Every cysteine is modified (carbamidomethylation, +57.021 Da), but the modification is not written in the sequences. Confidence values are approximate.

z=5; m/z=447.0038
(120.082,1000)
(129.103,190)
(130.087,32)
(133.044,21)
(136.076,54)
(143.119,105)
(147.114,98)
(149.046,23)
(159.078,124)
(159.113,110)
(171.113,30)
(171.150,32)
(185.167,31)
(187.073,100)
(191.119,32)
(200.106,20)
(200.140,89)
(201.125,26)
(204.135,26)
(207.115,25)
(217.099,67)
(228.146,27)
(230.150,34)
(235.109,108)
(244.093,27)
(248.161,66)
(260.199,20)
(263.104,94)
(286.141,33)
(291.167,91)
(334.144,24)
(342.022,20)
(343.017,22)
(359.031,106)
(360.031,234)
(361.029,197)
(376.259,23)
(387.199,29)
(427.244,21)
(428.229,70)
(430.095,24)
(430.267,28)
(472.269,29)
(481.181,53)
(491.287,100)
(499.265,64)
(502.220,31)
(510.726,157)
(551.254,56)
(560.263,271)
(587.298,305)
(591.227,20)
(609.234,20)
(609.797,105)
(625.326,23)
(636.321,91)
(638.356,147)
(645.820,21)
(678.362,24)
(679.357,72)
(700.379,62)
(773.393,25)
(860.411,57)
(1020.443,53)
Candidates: {"FSMDAGAFDAVVCSHHAHSGK": "secure, 99%"}
PTMs: only the fixed ones | Monoisotopic mass: 2229.9684 Da | Precursor neutral mass: 2229.983 Da
Fragment annotation: 120.082 [Imm-F], 129.103 [y1-H2O], 130.087 [y1-NH3], 133.044 [Imm-C(cam)], 143.119 [internal AV-CO], 147.114 [y1], 159.078 [internal DA-CO], 171.113 [internal AV], 187.073 [internal DA], 200.106 [internal AGA], 204.135 [y2], 207.115 [a2], 217.099 [b2-H2O], 235.109 [b2], 244.093 [internal DAG], 263.104 [internal FD], 286.141 [internal DAV], 291.167 [y3], 334.144 [internal AFD], 387.199 [y7 2+], 428.229 [y4], 481.181 [b4], 499.265 [y5], 502.220 [y9-NH3 2+], 510.726 [y9 2+], 551.254 [y10-H2O 2+], 560.263 [y10 2+], 591.227 [b6-H2O], 609.234 [b6], 609.797 [y11 2+], 636.321 [y6], 773.393 [y7], 860.411 [y8], 1020.443 [y9]

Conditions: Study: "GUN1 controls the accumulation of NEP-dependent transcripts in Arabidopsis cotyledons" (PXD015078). Sample species: Arabidopsis thaliana. Conditions of this sample: strain: Col-0; genotype: wild type; material: seedlings (cotyledons); treatment: lincomycin; time: 6 days after sowing; extract: soluble protein fraction. enzyme=trypsin. MS/MS acquired on Q Exactive.